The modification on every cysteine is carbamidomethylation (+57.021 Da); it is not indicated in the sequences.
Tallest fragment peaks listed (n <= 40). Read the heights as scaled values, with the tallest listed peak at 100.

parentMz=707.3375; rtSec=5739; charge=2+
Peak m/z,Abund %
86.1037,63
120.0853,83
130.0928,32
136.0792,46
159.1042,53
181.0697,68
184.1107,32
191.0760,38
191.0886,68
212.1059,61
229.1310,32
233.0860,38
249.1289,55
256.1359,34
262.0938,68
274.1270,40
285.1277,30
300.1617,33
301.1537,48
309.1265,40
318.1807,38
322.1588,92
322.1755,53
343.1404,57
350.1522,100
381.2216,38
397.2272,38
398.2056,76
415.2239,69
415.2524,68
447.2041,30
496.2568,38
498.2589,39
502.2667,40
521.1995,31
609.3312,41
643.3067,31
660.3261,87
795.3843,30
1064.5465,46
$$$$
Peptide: YWFSGIGTSPNGK
Reliability: high
PTMs: none; Formula: C66H92N16O19; Monoisotopic mass: 1412.6725 Da; Precursor error: -8.5 ppm; Explained intensity: 32%; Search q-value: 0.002; Order not fixed by the main ion series: Y1-W2, F3-I6, G7-T8, S9-P10, N11-K13
Ion assignments: 136.0792 (a1), 301.1537 (y3-NH3), 318.1807 (y3), 322.1588 (a2), 350.1522 (b2), 397.2272 (y4-H2O), 398.2056 (y4-NH3), 502.2667 (y5), 643.3067 (y7-NH3), 660.3261 (y7), 1064.5465 (y11)

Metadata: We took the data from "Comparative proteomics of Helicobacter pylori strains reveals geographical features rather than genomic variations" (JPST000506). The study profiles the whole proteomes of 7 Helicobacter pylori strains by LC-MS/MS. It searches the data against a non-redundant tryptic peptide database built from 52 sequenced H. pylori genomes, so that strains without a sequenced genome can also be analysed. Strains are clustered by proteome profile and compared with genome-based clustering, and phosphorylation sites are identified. The sample: organism: Helicobacter pylori. Digestion enzyme: trypsin.